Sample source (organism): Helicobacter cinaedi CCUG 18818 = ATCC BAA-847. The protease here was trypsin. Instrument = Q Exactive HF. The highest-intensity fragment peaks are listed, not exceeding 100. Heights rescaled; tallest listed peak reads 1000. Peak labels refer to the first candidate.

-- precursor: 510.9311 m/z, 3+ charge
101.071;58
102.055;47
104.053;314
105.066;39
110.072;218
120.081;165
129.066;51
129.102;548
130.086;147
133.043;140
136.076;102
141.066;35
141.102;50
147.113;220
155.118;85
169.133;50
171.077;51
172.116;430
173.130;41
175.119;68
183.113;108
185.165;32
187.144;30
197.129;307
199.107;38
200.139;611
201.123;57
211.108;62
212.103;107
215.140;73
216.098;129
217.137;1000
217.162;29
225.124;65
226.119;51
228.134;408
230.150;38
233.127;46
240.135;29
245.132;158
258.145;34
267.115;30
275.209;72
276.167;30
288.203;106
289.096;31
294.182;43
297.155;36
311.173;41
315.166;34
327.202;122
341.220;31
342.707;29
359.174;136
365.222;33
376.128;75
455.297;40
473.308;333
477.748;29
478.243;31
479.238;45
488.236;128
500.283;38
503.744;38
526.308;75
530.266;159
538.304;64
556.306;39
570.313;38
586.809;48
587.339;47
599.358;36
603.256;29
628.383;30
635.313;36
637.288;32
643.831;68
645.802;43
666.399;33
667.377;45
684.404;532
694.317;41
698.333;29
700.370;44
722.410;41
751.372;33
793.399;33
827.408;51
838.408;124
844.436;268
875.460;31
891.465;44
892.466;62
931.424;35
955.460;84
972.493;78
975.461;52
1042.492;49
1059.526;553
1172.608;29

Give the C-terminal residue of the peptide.
K (lysine).

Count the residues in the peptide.
The peptide is 13 residues long.

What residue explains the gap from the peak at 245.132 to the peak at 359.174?
Taking the difference yields 114.042, in agreement with asparagine (N), residue mass 114.043.

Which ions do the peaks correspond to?
mz,ion
101.071,imm. Q
104.053,imm. M
129.102,y(1)-H2O+
130.086,y(1)-NH3+
133.043,imm. C(cam)
147.113,y(1)+
173.130,int IS-CO
183.113,int IS-H2O
199.107,int PT
200.139,int LN-CO
201.123,int IS
212.103,int PN
216.098,int SQ
217.137,a(2)+
228.134,int LN
230.150,int TK
245.132,b(2)+
275.209,y(2)+
289.096,int QC[+57.0215]
294.182,y(5)++
297.155,int NIS-H2O
315.166,int NIS
327.202,int PTK
341.220,int LNI
342.707,y(6)++
359.174,b(3)+
376.128,int SQC[+57.0215]
455.297,y(4)-H2O+
473.308,y(4)+
477.748,y(8)-H2O++
530.266,y(9)++
586.809,y(10)++
635.313,y(11)-NH3++
643.831,y(11)++
666.399,y(6)-H2O+
667.377,y(6)-NH3+
684.404,y(6)+
700.370,y(12)++
827.408,y(7)-NH3+
844.436,y(7)+
955.460,y(8)-NH3+
972.493,y(8)+
1042.492,y(9)-NH3+
1059.526,y(9)+
1172.608,y(10)+

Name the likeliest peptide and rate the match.
MLNISQC[+57.0215]PNPTKK (confidence 99%)